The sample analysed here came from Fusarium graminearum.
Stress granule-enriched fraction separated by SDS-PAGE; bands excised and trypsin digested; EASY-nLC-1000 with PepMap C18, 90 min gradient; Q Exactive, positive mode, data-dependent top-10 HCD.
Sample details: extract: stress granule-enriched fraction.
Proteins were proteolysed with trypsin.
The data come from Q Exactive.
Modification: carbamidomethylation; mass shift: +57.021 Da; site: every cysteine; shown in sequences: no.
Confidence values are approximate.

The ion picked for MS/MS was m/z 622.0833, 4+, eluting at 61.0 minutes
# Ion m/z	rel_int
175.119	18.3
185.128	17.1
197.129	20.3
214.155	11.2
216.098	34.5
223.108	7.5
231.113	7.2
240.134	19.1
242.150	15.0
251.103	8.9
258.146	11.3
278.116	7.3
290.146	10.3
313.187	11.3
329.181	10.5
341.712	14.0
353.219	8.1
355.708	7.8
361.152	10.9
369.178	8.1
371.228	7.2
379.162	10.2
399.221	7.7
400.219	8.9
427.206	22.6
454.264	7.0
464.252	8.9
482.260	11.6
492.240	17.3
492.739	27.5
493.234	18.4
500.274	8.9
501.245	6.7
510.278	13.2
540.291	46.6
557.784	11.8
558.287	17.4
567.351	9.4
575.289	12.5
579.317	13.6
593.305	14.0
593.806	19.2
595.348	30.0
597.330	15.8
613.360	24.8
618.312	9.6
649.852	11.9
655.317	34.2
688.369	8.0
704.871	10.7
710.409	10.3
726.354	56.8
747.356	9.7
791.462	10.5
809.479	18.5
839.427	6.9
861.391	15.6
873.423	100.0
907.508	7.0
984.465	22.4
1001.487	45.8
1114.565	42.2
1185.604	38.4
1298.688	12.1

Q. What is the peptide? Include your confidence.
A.
- EKELLPVYSQIALQFADLHDR: 99%

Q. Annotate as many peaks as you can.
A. 873.423 is y7 | 726.354 is y6 | 540.291 is y4 | 1001.487 is y8 | 1114.565 is y9 | 1185.604 is y10 | 216.098 is int SQ | 655.317 is y5 | 595.348 is b5-H2O | 613.360 is b5 | 427.206 is y3 | 197.129 is int PV | 593.806 is y10²⁺ M+1 | 240.134 is b2-H2O | 809.479 is b7 | 175.119 is y1 | 492.240 is y8-H2O²⁺ | 185.128 is int IA | 242.150 is int QI | 593.305 is y10²⁺ | 1298.688 is y11 | 649.852 is y11²⁺ | 557.784 is y9²⁺ | 482.260 is b4-H2O | 313.187 is int QIA | 258.146 is b2 | 214.155 is int QI-CO | 361.152 is int YSQ-H2O | 704.871 is y12-H2O²⁺ | 329.181 is int SQI | 791.462 is b7-H2O | 710.409 is b6 | 290.146 is y2 | 379.162 is int YSQ | 500.274 is b4 | 251.103 is int YS | 400.219 is int SQIA | 353.219 is int KEL-H2O | 369.178 is b3-H2O | 688.369 is int PVYSQI | 355.708 is b6²⁺ | 223.108 is int YS-CO | 371.228 is int KEL | 501.245 is y8²⁺